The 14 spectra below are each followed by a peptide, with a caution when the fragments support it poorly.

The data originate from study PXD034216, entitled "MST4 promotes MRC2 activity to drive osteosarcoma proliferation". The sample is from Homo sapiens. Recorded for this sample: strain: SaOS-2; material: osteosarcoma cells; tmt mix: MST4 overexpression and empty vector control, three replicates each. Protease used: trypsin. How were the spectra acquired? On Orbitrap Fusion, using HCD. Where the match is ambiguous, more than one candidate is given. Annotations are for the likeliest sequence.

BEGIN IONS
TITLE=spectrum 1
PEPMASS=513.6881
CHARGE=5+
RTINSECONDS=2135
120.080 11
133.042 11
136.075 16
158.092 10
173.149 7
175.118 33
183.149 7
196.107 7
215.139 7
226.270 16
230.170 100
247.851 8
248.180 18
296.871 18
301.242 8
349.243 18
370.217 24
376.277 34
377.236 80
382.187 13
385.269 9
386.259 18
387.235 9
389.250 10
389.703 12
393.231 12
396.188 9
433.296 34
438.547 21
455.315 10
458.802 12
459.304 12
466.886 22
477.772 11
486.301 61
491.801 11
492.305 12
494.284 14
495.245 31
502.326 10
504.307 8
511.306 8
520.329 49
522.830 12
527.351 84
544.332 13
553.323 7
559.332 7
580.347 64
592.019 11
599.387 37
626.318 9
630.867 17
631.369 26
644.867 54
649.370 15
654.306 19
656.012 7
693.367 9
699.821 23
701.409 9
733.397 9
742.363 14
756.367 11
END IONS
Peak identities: y1 +R at 175.118, y3 +TL at 389.250, y4 +L at 502.326, y5 +P at 599.387, y7^2 +PK[+229.1629] at 527.351, y13^3 at 592.019, b1 +[+229.1629]-Y at 393.231, b2 +T at 494.284, b3 +C[+57.0215] at 654.306, b4^2 +H at 396.188, b9^2 at 699.821, b9^3 at 466.886, b10^2 +L at 756.367, b12^3 +PK[+229.1629] at 656.012, y1-NH3 at 158.092, a3 at 626.318, imm C(cam) at 133.042, imm Y at 136.075, tag ion at 230.170
Ranked matches: {"[+229.1629]-YTC[+57.0215]HVQH[+57.0215]EGLPK[+229.1629]PLTLR": "60%", "[+229.1629]-YTC[+57.0215]H[+57.0215]VQHEGLPK[+229.1629]PLTLR": "10%", "something unlisted": "30%"}

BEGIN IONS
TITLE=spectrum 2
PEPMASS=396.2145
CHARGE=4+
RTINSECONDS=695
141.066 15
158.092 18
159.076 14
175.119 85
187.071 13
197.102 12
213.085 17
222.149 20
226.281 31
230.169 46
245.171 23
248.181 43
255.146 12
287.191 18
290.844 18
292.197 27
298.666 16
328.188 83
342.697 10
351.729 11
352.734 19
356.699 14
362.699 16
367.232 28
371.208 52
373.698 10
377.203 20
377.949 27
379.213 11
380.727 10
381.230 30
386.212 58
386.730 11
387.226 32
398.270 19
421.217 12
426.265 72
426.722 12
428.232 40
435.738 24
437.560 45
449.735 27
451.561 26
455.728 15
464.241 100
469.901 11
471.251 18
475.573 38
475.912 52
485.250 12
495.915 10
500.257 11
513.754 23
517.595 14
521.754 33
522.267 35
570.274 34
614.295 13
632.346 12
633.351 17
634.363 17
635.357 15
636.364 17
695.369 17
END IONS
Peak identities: y1 +R at 175.119, y4 +GGP at 386.212, y7^2 +AGR[+14.0157] at 342.697, y8^2 +G at 371.208, y10^2 +GE at 464.241, y11^2 +D at 521.754, y12^2 +P at 570.274, b1 +[+229.1629]-G at 287.191, b2^2 +R at 222.149, b4^2 +PD at 328.188, b5^2 +G at 356.699, b6^2 +E at 421.217, b7^2 +G at 449.735, b8^2 +A at 485.250, b9^2 +G at 513.754, b12^3 +R[+14.0157]GG at 437.560, y1-NH3 at 158.092, y2-NH3 at 255.146, y6-NH3^2 at 298.666, y8-NH3^2 at 362.699, y9-H2O^2 at 426.722, y10-NH3^2 at 455.728, b2-NH3 at 426.265, b5-NH3 at 695.369, int(GE-CO) at 159.076, int(GE) at 187.071, int(PD) at 213.085, tag ion at 230.169
Ranked matches: {"[+229.1629]-GRPDGEGAGR[+14.0157]GGPR": "85%", "something unlisted": "15%"}
Molecular formula: C61[13C]4H109N24[15N]O21
Theoretical neutral mass: 1580.8334 Da

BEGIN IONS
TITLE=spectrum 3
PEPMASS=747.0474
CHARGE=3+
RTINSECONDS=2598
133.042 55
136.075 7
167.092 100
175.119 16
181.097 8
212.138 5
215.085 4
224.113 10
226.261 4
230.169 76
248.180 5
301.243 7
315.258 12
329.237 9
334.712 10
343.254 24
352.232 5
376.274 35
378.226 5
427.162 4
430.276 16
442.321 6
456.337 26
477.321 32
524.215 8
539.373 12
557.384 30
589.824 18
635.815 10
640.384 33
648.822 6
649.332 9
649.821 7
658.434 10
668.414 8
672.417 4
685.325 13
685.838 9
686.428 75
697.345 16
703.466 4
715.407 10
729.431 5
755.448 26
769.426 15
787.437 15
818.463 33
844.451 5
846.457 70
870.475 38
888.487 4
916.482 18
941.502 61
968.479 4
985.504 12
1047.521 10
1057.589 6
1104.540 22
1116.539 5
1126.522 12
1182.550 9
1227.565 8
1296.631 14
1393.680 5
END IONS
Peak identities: y1 +R at 175.119, y4 +AIA at 430.276, y7 +IGD at 715.407, y8 +E at 844.451, y9 +P at 941.502, b1 +[+229.1629]-V at 329.237, b2 +L at 442.321, b4 +TE at 672.417, b5 +D at 787.437, b6 +E at 916.482, b7 +M at 1047.521, b8 +G at 1104.540, b9^2 +H[+57.0215] at 649.821, b5-H2O at 769.426, a1 at 301.243, a6 at 888.487, tag ion at 230.169
Ranked matches: {"[+229.1629]-VLTEDEMGH[+57.0215]PEIGDAIAR": "90%"}
Molecular formula: C92[13C]4H156N25[15N]O33S
Theoretical neutral mass: 2238.1153 Da

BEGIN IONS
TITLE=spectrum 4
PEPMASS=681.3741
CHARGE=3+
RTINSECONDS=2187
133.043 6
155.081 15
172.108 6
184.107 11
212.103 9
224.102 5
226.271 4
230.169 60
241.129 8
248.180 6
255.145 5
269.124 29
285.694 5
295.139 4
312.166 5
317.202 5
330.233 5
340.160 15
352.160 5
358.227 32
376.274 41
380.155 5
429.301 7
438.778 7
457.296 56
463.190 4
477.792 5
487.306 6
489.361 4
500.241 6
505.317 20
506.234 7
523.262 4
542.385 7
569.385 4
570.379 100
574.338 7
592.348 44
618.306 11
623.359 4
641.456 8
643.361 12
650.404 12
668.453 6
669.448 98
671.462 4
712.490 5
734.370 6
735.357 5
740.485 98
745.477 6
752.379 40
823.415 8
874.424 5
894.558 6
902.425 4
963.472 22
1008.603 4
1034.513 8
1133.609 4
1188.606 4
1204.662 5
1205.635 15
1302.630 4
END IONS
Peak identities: y1 +K[+229.1629] at 376.274, y2 +E at 505.317, y3 +S at 592.348, y4 +C[+57.0215] at 752.379, y5 +A at 823.415, y7 +GT[-18.0106] at 963.472, y8 +A at 1034.513, y11 +PGN at 1302.630, b1 +[+229.1629]-Q at 358.227, b2 +V at 457.296, b3 +L at 570.379, b4 +V at 669.448, b5 +A at 740.485, b7 +PG at 894.558, b8 +N at 1008.603, y2-H2O at 487.306, y3-H2O at 574.338, y4-H2O at 734.370, y4-NH3 at 735.357, a1 at 330.233, a2 at 429.301, a3 at 542.385, a4 at 641.456, a5 at 712.490, int(PG) at 155.081, int(AGT[-18.0106]) at 212.103, int(PGN) at 269.124, int(APGN) at 340.160, imm C(cam) at 133.043, tag ion at 230.169
Ranked matches: {"[+229.1629]-QVLVAPGNAGT[-18.0106]AC[+57.0215]SEK[+229.1629]": "85%", "something unlisted": "15%"}
Molecular formula: C82[13C]8H150N22[15N]2O27S
Theoretical neutral mass: 2041.1032 Da

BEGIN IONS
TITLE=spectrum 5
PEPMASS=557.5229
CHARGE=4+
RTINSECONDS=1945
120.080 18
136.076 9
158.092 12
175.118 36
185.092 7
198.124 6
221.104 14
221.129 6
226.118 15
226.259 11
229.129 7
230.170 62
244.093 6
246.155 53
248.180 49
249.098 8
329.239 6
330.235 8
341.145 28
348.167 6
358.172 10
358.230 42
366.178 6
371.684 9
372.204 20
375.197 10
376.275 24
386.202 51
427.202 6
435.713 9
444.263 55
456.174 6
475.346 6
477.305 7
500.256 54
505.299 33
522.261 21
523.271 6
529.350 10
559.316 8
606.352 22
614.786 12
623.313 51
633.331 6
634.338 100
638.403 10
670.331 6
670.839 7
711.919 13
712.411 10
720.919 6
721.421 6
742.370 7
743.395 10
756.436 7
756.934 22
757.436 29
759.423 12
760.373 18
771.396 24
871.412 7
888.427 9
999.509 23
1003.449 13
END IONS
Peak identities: y1 +R at 175.118, y2 +A at 246.155, y3 +E at 375.197, y4 +F at 522.261, y5 +T at 623.313, y6 +H at 760.373, y7 +Q at 888.427, y8 +N[+0.9840] at 1003.449, y10^2 +PQ at 614.786, b1 +[+229.1629]-Q at 358.230, b2 +F at 505.299, b3 +E at 634.338, b4 +H at 771.396, b4^2 at 386.202, b6 +LD at 999.509, b6^2 at 500.256, b9^2 +PQN[+0.9840] at 670.331, y1-NH3 at 158.092, y2-NH3 at 229.129, y3-NH3 at 358.172, y6-H2O^2 at 371.684, y7-NH3 at 871.412, y7-H2O^2 at 435.713, a1 at 330.235, a2 at 477.305, int(PQ-CO) at 198.124, int(PQ) at 226.118, int(QN[+0.9840]) at 244.093, int(DPQ) at 341.145, int(HLD) at 366.178, int(DPQN[+0.9840]) at 456.174, imm F at 120.080, tag ion at 230.170
Ranked matches: {"[+229.1629]-QFEHLDPQN[+0.9840]QHTFEAR": "98%"}
Molecular formula: C95[13C]4H144N27[15N]O31
Theoretical neutral mass: 2226.0657 Da

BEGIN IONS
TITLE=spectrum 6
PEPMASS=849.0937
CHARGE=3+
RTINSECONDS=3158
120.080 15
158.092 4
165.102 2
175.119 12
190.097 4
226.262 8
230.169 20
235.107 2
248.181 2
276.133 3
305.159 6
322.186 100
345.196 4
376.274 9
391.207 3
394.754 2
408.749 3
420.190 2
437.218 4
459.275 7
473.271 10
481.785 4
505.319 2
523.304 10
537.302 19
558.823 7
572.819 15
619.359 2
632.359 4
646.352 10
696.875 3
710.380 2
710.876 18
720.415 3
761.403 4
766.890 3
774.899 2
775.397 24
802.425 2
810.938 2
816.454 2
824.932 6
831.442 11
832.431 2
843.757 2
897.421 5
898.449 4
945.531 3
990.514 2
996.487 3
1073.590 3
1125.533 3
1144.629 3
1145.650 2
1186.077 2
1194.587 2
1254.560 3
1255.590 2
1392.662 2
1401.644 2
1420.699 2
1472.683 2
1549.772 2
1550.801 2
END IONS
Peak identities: y1 +R at 175.119, y2 +F at 322.186, y3 +N[+0.9840] at 437.218, y7 at 897.421, y8 +V at 996.487, y9 +E at 1125.533, y10 +E at 1254.560, y11 +F at 1401.644, y12 +A at 1472.683, b1 +[+229.1629]-D at 345.196, b3^2 +K[+229.1629]N at 408.749, b4 +E at 945.531, b4^2 at 473.271, b5 +Q at 1073.590, b5^2 at 537.302, b6 +A at 1144.629, b6^2 at 572.819, b7^2 +F at 646.352, b8^2 +E at 710.876, b9 +E at 1549.772, b9^2 at 775.397, b10^2 +V at 824.932, b11^2 +F at 898.449, b16^2 at 1186.077, y1-NH3 at 158.092, y2-NH3 at 305.159, y3-NH3 at 420.190, b9-NH3^2 at 766.890, int(FQ) at 276.133, imm F at 120.080, tag ion at 230.169
Ranked matches: {"[+229.1629]-DK[+229.1629]NEQAFEEVFQNAN[+0.9840]FR": "99%"}
Molecular formula: C107[13C]8H171N27[15N]2O36
Theoretical neutral mass: 2544.2651 Da

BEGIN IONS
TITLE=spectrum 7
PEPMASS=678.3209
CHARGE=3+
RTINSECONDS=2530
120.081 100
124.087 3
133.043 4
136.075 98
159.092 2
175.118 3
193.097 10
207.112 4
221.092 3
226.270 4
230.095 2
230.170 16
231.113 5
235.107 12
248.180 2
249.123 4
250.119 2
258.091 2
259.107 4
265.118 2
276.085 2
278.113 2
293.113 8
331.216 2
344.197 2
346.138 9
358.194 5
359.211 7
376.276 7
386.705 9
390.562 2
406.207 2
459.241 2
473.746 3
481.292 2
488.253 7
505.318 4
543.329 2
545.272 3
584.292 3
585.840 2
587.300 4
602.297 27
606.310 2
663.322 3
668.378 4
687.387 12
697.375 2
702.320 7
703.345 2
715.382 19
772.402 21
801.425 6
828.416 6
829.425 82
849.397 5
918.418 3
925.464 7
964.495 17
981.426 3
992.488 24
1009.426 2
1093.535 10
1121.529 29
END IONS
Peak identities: y1 +K[+229.1629] at 376.276, y2 +E at 505.318, y3 +Y at 668.378, y4 +C[+57.0215] at 828.416, y5 +P at 925.464, b2 +[+229.1629]-DN at 459.241, b3 +Q at 587.300, b4 +N[+0.9840] at 702.320, b5 +F at 849.397, b6 +C[+57.0215] at 1009.426, a6 at 981.426, imm F at 120.081, imm C(cam) at 133.043, imm Y at 136.075, tag ion at 230.170
Ranked matches: {"[+229.1629]-DNQN[+0.9840]FC[+57.0215]VPC[+57.0215]YEK[+229.1629]": "98%"}
Molecular formula: C82[13C]8H135N19[15N]2O28S2
Theoretical neutral mass: 2031.9436 Da

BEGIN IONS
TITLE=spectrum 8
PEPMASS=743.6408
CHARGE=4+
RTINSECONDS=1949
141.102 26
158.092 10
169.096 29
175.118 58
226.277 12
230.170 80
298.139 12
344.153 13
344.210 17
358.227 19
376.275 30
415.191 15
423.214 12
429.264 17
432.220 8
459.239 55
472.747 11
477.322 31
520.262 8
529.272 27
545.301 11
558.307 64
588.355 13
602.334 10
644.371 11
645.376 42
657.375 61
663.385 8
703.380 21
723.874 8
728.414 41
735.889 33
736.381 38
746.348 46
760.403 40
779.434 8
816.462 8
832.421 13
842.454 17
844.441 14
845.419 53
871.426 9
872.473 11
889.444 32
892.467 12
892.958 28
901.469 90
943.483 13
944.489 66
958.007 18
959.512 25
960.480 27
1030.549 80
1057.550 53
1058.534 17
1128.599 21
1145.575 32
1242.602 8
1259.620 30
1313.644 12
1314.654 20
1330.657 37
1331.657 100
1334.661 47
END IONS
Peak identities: y1 +K[+229.1629] at 376.275, y2 +T at 477.322, y4 +GE at 663.385, y5 +N[-17.0265] at 760.403, y6 +E at 889.444, y7 +A at 960.480, y8^2 +P at 529.272, b1 +[+229.1629]-Q at 358.227, b2 +A at 429.264, b3 +E at 558.307, b4 +V at 657.375, b5 +A at 728.414, b6 +N at 842.454, b10^2 at 779.434, b12^2 +ED at 901.469, b13^2 +L at 958.007, y3-H2O at 588.355, y4-H2O at 645.376, y6-H2O at 871.426, y8-H2O^2 at 520.262, b12-H2O^2 at 892.467, b12-NH3^2 at 892.958, int(PAE) at 298.139, int(K[+229.1629]ED) at 602.334, int(TK[+229.1629]ED) at 703.380, tag ion at 230.170
Ranked matches: {"[+229.1629]-QAEVANQETK[+229.1629]EDLPAEN[-17.0265]GETK[+229.1629]": "75%", "something unlisted": "25%"}

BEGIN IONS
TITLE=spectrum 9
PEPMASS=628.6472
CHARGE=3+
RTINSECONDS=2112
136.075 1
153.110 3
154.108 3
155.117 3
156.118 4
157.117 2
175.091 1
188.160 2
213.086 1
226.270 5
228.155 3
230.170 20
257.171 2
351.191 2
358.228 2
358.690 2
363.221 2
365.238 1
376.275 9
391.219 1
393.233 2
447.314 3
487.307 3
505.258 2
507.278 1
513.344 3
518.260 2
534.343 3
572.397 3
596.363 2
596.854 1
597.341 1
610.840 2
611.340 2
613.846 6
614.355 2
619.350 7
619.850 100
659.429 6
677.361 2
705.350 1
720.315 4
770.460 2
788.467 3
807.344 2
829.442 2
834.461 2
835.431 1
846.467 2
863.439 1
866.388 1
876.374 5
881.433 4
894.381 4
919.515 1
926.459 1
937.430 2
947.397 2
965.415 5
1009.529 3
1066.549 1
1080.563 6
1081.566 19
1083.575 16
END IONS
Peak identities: y1 +K[+229.1629] at 376.275, y3 +LT[-18.0106] at 572.397, y4 +S at 659.429, y5 +E at 788.467, y6 +M at 919.515, b1 +[+229.1629]-Q at 358.228, b2 +C[+57.0215] at 518.260, b4 +SD at 720.315, b5 +S at 807.344, b6 +S at 894.381, b7 +A at 965.415, y5-H2O at 770.460, b6-H2O at 876.374, b7-H2O at 947.397, a6 at 866.388, tag ion at 230.170
Ranked matches: {"[+229.1629]-QC[+57.0215]SDSSAMESLT[-18.0106]K[+229.1629]": "75%", "[+229.1629]-QC[+57.0215]SDSSAMES[-18.0106]LTK[+229.1629]": "15%"}

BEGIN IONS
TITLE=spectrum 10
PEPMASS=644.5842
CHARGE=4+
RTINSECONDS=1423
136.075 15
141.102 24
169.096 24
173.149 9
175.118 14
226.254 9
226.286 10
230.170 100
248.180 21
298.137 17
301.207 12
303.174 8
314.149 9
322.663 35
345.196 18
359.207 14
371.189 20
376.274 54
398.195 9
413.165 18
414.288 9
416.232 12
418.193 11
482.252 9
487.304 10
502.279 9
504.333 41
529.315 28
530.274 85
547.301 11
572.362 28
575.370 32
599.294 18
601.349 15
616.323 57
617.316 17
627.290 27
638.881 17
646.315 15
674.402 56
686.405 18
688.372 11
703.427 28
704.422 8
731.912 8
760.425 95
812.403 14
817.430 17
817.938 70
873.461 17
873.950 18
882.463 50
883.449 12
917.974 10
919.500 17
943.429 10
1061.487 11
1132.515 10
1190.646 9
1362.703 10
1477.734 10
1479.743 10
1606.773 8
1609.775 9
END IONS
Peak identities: y1 +K[+229.1629] at 376.274, y2 +Q at 504.333, y3 +A at 575.370, y4 +Q at 703.427, y6 +TD at 919.500, y7^2 +K[+229.1629] at 638.881, y8^2 +A at 674.402, y9^2 +D at 731.912, y10^2 +G at 760.425, y11^2 +N[+0.9840] at 817.938, y12^2 +E at 882.463, y13^2 +A at 917.974, b1 +[+229.1629]-E at 359.207, b2 +G at 416.232, b3 +N at 530.274, b6 +NPA at 812.403, y2-NH3 at 487.304, y4-NH3 at 686.405, y12-H2O^2 at 873.461, y12-NH3^2 at 873.950, b4-NH3 at 627.290, a3 at 502.279, int(PA-CO) at 141.102, int(PA) at 169.096, int(PAE) at 298.137, int(PAEN[+0.9840]) at 413.165, int(GDAK[+229.1629]) at 601.349, tag ion at 230.170
Ranked matches: {"[+229.1629]-EGNNPAEN[+0.9840]GDAK[+229.1629]TDQAQK[+229.1629]": "99%"}
Molecular formula: C98[13C]12H178N27[15N]3O40
Theoretical neutral mass: 2574.3130 Da

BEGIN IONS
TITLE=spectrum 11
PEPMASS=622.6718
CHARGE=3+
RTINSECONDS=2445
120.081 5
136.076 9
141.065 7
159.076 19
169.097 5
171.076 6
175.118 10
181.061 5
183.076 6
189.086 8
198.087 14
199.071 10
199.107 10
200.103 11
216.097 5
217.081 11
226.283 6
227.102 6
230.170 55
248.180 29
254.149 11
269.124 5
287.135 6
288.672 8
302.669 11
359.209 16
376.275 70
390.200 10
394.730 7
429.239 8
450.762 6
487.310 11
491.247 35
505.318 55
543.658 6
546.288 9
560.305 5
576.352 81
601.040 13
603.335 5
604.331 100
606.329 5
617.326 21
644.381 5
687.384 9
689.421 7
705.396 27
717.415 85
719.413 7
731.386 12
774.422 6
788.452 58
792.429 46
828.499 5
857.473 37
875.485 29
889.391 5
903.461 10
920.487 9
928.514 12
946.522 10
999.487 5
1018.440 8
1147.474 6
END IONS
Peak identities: y1 +K[+229.1629] at 376.275, y2 +E at 505.318, y3 +A at 576.352, y4 +E at 705.396, y5 +S at 792.429, y6 +Q at 920.487, b1 +[+229.1629]-C[+57.0215] at 390.200, b2 +T at 491.247, b3 +L at 604.331, b4 +L at 717.415, b5 +A at 788.452, b6 +S at 875.485, b7 +A at 946.522, y2-H2O at 487.310, y4-H2O at 687.384, y5-H2O at 774.422, y6-NH3 at 903.461, b6-H2O at 857.473, b7-H2O at 928.514, a4 at 689.421, int(AS-H2O) at 141.065, int(AS) at 159.076, int(SE-CO) at 189.086, int(QS-H2O) at 198.087, int(SE-H2O) at 199.071, int(AQ) at 200.103, int(QS) at 216.097, int(SE) at 217.081, int(SAQ-H2O) at 269.124, int(SAQ) at 287.135, tag ion at 230.170
Ranked matches: {"[+229.1629]-C[+57.0215]TLLASAQSEAEK[+229.1629]": "99%"}
Molecular formula: C73[13C]8H138N18[15N]2O27S
Theoretical neutral mass: 1864.9970 Da
Specificity: one end was not made by the enzyme

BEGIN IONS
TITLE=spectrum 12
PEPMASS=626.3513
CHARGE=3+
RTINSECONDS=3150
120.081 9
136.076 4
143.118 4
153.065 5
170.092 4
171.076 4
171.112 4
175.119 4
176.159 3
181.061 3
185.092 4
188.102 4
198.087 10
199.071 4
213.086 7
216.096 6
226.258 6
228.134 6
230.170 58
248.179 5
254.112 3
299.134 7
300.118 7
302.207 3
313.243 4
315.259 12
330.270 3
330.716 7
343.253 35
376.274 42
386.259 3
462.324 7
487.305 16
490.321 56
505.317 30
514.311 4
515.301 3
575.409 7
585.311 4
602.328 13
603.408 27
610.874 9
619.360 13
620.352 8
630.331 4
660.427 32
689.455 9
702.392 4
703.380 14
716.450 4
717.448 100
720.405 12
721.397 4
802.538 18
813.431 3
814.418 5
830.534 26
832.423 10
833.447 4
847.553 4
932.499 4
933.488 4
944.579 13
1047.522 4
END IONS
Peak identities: none made
Ranked matches: unknown

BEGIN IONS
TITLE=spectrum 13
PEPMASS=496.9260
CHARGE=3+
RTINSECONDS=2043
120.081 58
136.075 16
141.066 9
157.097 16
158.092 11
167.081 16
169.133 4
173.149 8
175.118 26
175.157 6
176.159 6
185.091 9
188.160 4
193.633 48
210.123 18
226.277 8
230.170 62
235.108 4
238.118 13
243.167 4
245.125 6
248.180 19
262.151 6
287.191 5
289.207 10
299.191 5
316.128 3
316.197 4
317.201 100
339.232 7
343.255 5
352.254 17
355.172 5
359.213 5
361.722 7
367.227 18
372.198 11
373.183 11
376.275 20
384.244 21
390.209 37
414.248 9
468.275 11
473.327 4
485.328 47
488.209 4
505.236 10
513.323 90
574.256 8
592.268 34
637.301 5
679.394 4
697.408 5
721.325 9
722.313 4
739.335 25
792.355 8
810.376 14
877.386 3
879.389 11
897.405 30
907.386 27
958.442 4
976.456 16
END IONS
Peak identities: y1 +R at 175.118, y2 +S at 262.151, y3 +Q at 390.209, y4 +D at 505.236, y5 +S at 592.268, y6 +F at 739.335, y7 +A at 810.376, y8 +S[-18.0106] at 879.389, y9 +P at 976.456, b1 +[+229.1629]-S at 317.201, b3 +PV at 513.323, b5 +PS[-18.0106] at 679.394, y1-NH3 at 158.092, y2-NH3 at 245.125, y3-H2O at 372.198, y3-NH3 at 373.183, y4-NH3 at 488.209, y5-H2O at 574.256, y6-H2O at 721.325, y6-NH3 at 722.313, y7-H2O at 792.355, y9-H2O at 958.442, a1 at 289.207, a3 at 485.328, int(S[-18.0106]A) at 141.066, int(PS[-18.0106]) at 167.081, int(FS) at 235.108, int(PS[-18.0106]A) at 238.118, imm F at 120.081, tag ion at 230.170
Ranked matches: {"[+229.1629]-SPVPS[-18.0106]AFSDQSR": "70%", "something unlisted": "30%"}

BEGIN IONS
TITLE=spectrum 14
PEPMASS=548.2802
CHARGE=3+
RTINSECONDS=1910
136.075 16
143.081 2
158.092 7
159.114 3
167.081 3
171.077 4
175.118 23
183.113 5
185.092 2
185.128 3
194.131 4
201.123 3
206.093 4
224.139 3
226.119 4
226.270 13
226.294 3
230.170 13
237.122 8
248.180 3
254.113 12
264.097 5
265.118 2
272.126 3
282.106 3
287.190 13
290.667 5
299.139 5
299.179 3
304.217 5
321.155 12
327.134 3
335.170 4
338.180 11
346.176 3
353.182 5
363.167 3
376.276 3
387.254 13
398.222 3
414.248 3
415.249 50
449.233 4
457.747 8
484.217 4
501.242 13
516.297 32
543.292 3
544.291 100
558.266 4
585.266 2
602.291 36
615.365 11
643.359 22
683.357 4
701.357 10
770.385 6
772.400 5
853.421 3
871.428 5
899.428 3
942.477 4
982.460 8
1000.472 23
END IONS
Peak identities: y1 +R at 175.118, y2 +Y at 338.180, y3 +Y at 501.242, y4 +T at 602.291, y5 +V at 701.357, y6 +S[-18.0106] at 770.385, y7 +T at 871.428, y8 +E at 1000.472, b1 +[+229.1629]-G at 287.190, b2 +Q at 415.249, b3 +E at 544.291, b4 +V at 643.359, b5 +E at 772.400, b7 +TS[-18.0106] at 942.477, y1-NH3 at 158.092, y2-NH3 at 321.155, y3-NH3 at 484.217, y4-NH3 at 585.266, y7-H2O at 853.421, y8-H2O at 982.460, b2-NH3 at 398.222, a2 at 387.254, a3 at 516.297, a4 at 615.365, int(TS[-18.0106]-CO) at 143.081, int(TS[-18.0106]) at 171.077, int(VT-H2O) at 183.113, int(VT) at 201.123, int(TY-CO) at 237.122, int(TY) at 265.118, int(YY-CO) at 299.139, int(YY) at 327.134, imm Y at 136.075, tag ion at 230.170
Ranked matches: {"[+229.1629]-GQEVETS[-18.0106]VTYYR": "75%", "[+229.1629]-GQEVET[-18.0106]SVTYYR": "15%"}